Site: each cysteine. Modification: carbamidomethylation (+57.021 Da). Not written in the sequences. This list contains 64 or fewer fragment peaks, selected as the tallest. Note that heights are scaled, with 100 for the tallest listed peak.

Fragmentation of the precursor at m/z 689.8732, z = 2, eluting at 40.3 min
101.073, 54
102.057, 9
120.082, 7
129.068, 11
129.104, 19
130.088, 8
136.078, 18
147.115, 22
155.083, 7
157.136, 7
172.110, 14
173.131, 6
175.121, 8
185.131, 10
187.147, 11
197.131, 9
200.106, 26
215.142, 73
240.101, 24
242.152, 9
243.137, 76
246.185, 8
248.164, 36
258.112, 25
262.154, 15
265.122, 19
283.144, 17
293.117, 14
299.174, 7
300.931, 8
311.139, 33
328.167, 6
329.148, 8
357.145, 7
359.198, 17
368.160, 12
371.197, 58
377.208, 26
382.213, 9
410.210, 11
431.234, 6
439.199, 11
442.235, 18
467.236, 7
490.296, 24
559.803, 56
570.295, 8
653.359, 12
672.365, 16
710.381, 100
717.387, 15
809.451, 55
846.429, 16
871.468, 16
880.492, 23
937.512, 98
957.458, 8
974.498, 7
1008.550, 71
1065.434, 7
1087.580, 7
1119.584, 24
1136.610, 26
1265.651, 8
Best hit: IEQAGAVGYIETK [0.99]
Modified residues: none | Elemental formula: C61H99N15O21 | Calculated mass: 1377.7140 Da | Error: +12.9 ppm | Intensity explained: 78% | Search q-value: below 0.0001 | Protein: DNA-binding response regulator (CKN69_08240, A0A2R7ZZC3) | Residues: 204-216 | Organism: Carnobacterium divergens | Observed mass: 1377.732 Da
Peak identities:
710.381	y6
937.512	y9
243.137	b2
215.142	a2
1008.550	y10
371.197	b3
559.803	y11-H2O++
809.451	y7
101.073	immonium Q
248.164	y2
311.139	internal EQA-H2O
1136.610	y11
200.106	internal QA
377.208	y3
258.112	internal EQ
490.296	y4
240.101	internal EQ-H2O
1119.584	y11-NH3
880.492	y8
147.115	y1
129.104	y1-H2O
442.235	b4
136.078	immonium Y
359.198	y3-H2O
172.110	internal QA-CO
653.359	y5
129.068	internal AG
102.057	immonium E
1265.651	y12
570.295	b6
130.088	y1-NH3
329.148	internal EQA
299.174	internal AGAV
328.167	internal QAGA
Likely interfering peptide: EYLQEGVAEDVK (2+), giving y2 246.185, b2 293.117, y7 717.387, y8 846.429, y9 974.498, y10 1087.580

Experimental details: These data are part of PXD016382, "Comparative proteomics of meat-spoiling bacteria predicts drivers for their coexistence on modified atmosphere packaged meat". Proteolysis: trypsin. For these measurements the instrument was Q Exactive HF-X and fragmentation was done by HCD.